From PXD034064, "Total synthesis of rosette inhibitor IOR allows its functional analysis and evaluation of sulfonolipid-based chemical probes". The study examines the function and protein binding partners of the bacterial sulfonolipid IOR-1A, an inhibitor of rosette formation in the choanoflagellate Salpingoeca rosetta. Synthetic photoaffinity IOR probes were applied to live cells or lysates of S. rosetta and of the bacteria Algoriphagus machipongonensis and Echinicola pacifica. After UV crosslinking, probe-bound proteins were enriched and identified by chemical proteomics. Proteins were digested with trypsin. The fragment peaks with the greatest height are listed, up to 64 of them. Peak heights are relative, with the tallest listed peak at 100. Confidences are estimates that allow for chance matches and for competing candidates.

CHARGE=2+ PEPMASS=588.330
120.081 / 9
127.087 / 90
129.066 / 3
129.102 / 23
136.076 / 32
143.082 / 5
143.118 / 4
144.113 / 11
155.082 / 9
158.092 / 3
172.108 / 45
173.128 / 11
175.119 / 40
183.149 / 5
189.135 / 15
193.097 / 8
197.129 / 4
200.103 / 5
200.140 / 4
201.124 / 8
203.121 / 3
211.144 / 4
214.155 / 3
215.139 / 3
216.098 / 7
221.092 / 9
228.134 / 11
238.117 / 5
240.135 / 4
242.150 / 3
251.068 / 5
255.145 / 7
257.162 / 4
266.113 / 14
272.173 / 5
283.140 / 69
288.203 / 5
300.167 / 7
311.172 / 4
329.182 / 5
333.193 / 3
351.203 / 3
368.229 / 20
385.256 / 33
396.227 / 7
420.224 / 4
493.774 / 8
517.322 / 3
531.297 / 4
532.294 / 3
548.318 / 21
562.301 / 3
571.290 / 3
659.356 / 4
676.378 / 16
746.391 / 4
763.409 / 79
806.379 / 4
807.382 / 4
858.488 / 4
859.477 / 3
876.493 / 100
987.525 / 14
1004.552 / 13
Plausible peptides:
1) [Carbamyl]-KQLSQYPIR (80%)
2) K[Carbamyl]QLSQYPIR (10%)
Too few site-determining ions to place the modification firmly.
Organism: Salpingoeca rosetta
Explained peaks under the best match: 136.076 imm Y, 144.113 a1+, 158.092 y1-NH3+, 172.108 b1+, 173.128 int LS-CO, 175.119 y1+, 183.149 int PI-CO, 201.124 int LS, 211.144 int PI, 214.155 int QL-CO, 216.098 int SQ, 242.150 int QL, 272.173 a2+, 283.140 b2-NH3+, 288.203 y2+, 300.167 b2+, 311.172 int QLS-H2O, 329.182 int QLS, 368.229 y3-NH3+, 385.256 y3+, 396.227 b3-NH3+, 493.774 y8-H2O++, 531.297 y4-NH3+, 548.318 y4+, 659.356 y5-NH3+, 676.378 y5+, 763.409 y6+, 858.488 y7-H2O+, 876.493 y7+, 987.525 y8-NH3+, 1004.552 y8+